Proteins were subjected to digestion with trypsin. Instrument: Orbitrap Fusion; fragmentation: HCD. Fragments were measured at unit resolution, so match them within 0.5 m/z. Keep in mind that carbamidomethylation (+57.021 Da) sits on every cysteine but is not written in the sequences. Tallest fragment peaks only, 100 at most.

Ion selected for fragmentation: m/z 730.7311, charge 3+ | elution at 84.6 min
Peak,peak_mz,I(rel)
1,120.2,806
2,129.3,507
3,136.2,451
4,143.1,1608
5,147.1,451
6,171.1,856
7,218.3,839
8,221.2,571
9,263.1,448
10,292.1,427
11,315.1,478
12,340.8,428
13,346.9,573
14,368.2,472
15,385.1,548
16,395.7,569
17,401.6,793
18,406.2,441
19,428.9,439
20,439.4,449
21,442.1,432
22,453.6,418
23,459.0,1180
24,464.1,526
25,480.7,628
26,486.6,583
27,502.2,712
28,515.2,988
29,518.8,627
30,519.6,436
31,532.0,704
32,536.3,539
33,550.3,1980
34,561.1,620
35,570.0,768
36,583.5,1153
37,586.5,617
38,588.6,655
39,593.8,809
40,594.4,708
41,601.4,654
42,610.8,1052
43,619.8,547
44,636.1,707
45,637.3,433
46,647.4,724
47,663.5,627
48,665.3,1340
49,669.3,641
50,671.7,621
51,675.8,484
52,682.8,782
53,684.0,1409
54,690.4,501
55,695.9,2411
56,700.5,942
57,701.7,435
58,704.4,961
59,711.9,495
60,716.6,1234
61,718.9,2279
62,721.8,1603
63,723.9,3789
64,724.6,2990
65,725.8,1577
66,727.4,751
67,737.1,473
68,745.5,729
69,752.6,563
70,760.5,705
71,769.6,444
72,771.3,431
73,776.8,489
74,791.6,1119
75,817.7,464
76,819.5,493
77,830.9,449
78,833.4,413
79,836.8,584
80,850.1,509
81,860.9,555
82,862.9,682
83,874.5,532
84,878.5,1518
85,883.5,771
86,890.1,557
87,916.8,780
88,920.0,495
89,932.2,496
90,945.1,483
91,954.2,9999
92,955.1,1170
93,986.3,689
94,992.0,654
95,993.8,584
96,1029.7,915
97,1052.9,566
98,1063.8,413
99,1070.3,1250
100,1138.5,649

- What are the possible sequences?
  {"GLLPALRSEDFLSQLSGSTAK": "99%"}

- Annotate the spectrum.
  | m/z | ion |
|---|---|
| 120.2 | immonium F |
| 143.1 | a2 |
| 147.1 | y1 |
| 171.1 | b2 |
| 218.3 | y2 |
| 406.2 | y4 |
| 550.3 | y6 |
| 663.5 | y7 |
| 700.5 | b13^2 |
| 704.4 | b7-NH3 |
| 791.6 | y8 |
| 878.5 | y9 |
| 954.2 | y18^2 |

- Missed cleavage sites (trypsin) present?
  The missed-cleavage count is 1, with no cut after R7.

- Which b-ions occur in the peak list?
  b2 and b13.

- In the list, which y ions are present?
  y1, y2, y4, y6, y7, y8, y9 and y18.

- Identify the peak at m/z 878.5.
  m/z 878.5 is labelled y9, which refers to the last 9 residues (SQLSGSTAK), charge 1+.